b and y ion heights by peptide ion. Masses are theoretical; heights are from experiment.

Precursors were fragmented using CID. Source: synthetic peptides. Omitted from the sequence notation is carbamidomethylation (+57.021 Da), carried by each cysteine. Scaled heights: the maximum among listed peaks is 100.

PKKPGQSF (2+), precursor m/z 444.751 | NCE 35
166.086 <8> y1; 226.155 <66> b2; 253.118 <14> y2; 318.695 <8> b6++; 354.250 <33> b3; 362.211 <50> b7++; 381.177 <5> y3; 396.224 <14> y7++; 438.198 <26> y4; 451.303 <1> b4
508.324 <4> b5; 535.251 <96> y5; 636.383 <16> b6; 663.346 <100> y6; 723.415 <4> b7; 791.441 <26> y7

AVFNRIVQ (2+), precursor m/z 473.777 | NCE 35
147.076 <27> y1; 171.113 <14> b2; 246.145 <30> y2; 258.169 <1> y4++; 318.181 <5> b3; 351.208 <2> b6++; 359.229 <9> y3; 388.724 <60> y6++; 400.742 <9> b7++; 432.224 <3> b4
438.259 <7> y7++; 515.330 <5> y4; 588.325 <10> b5; 629.373 <14> y5; 701.409 <42> b6; 776.441 <59> y6; 800.478 <100> b7

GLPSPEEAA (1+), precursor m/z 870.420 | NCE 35
516.230 <22> y5; 581.293 <2> b6; 700.315 <100> y7; 710.336 <11> b7; 781.373 <27> b8

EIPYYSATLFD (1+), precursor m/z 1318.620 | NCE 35
653.314 <4> y6; 666.313 <6> b5; 753.345 <2> b6; 816.377 <8> y7; 824.383 <7> b7; 925.430 <56> b8; 979.441 <1> y8; 1038.514 <89> b9; 1076.494 <68> y9; 1185.583 <100> b10

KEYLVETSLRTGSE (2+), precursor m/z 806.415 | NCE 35
258.145 <8> b2; 375.193 <3> y7++; 393.162 <6> y4; 421.208 <8> b3; 425.717 <3> y8++; 432.229 <1> b7++; 475.745 <2> b8++; 490.238 <1> y9++; 532.287 <3> b9++; 534.292 <14> b4
549.263 <22> y5; 596.314 <4> y11++; 610.338 <12> b10++; 633.361 <31> b5; 660.862 <12> b11++; 662.347 <21> y6; 677.846 <5> y12++; 689.372 <9> b12++; 732.888 <50> b13++; 742.367 <10> y13++
749.379 <33> y7; 762.403 <22> b6; 850.427 <60> y8; 863.451 <9> b7; 950.483 <6> b8; 979.469 <100> y9; 1063.567 <12> b9; 1078.537 <61> y10; 1191.622 <27> y11; 1219.668 <16> b10
1320.716 <1> b11; 1354.685 <34> y12; 1464.769 <1> b13; 1483.728 <23> y13

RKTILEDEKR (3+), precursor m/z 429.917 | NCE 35
152.111 <4> y2++; 175.119 <40> y1; 216.632 <24> y3++; 250.171 <4> b4++; 274.145 <40> y4++; 285.203 <16> b2; 303.214 <100> y2; 306.713 <20> b5++; 338.667 <13> y5++; 371.235 <18> b6++
386.251 <64> b3; 395.209 <49> y6++; 493.269 <36> b8++; 499.335 <40> b4; 502.275 <2> y8++; 547.283 <96> y4; 557.317 <47> b9++; 566.322 <18> y9++; 612.419 <24> b5; 676.326 <93> y5
741.462 <27> b6; 789.410 <20> y6; 856.489 <16> b7; 985.531 <11> b8

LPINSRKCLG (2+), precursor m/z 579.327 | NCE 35
211.144 <5> b2; 324.228 <2> b3; 349.154 <3> y3; 405.253 <2> b7++; 417.716 <5> y7++; 438.271 <2> b4; 474.258 <13> y8++; 477.249 <3> y4; 485.269 <23> b8++; 522.785 <100> y9++
525.303 <4> b5; 541.811 <35> b9++; 633.350 <2> y5; 681.404 <2> b6; 720.382 <6> y6; 809.499 <7> b7; 834.425 <17> y7; 947.509 <11> y8; 969.530 <2> b8; 1044.562 <2> y9

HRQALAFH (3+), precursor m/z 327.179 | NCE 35
147.587 <14> b2++; 156.077 <92> y1; 211.617 <18> b3++; 244.137 <8> y4++; 247.135 <41> b4++; 279.655 <24> y5++; 294.167 <14> b2; 303.145 <49> y2; 339.196 <100> b6++; 343.685 <4> y6++
374.182 <31> y3; 412.730 <59> b7++; 422.226 <55> b3; 487.266 <12> y4; 493.263 <10> b4; 558.303 <2> y5; 677.384 <14> b6

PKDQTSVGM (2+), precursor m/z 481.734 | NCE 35
150.058 <15> y1; 207.080 <56> y2; 226.155 <16> b2; 306.148 <13> y3; 329.164 <2> b6++; 341.182 <7> b3; 378.698 <5> b7++; 393.180 <16> y4; 407.209 <8> b8++; 433.208 <3> y8++
469.241 <16> b4; 494.228 <9> y5; 570.288 <23> b5; 622.286 <5> y6; 657.320 <24> b6; 737.313 <6> y7; 756.389 <100> b7; 813.410 <30> b8; 865.408 <7> y8

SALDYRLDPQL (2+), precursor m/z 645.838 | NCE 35
260.160 <2> y2; 272.160 <2> b3; 357.213 <51> y3; 387.187 <4> b4; 472.240 <8> y4; 510.261 <2> y8++; 550.251 <2> b5; 566.803 <15> y9++; 580.291 <59> b10++; 585.324 <4> y5
602.322 <1> y10++; 706.352 <8> b6; 741.425 <4> y6; 819.436 <14> b7; 904.489 <9> y7; 934.463 <100> b8; 1019.516 <9> y8; 1031.516 <4> b9; 1132.600 <3> y9; 1159.574 <2> b10

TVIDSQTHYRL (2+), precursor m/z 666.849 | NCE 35
201.123 <8> b2; 288.203 <10> y2; 314.207 <4> b3; 409.219 <3> y6++; 429.234 <6> b4; 451.266 <24> y3; 452.735 <21> y7++; 510.249 <22> y8++; 516.266 <6> b5; 523.251 <4> b9++
566.791 <100> y9++; 588.325 <23> y4; 601.302 <87> b10++; 616.325 <9> y10++; 644.325 <15> b6; 689.373 <18> y5; 745.373 <3> b7; 817.432 <10> y6; 882.432 <13> b8; 904.464 <28> y7
1019.490 <29> y8; 1045.495 <7> b9; 1132.575 <21> y9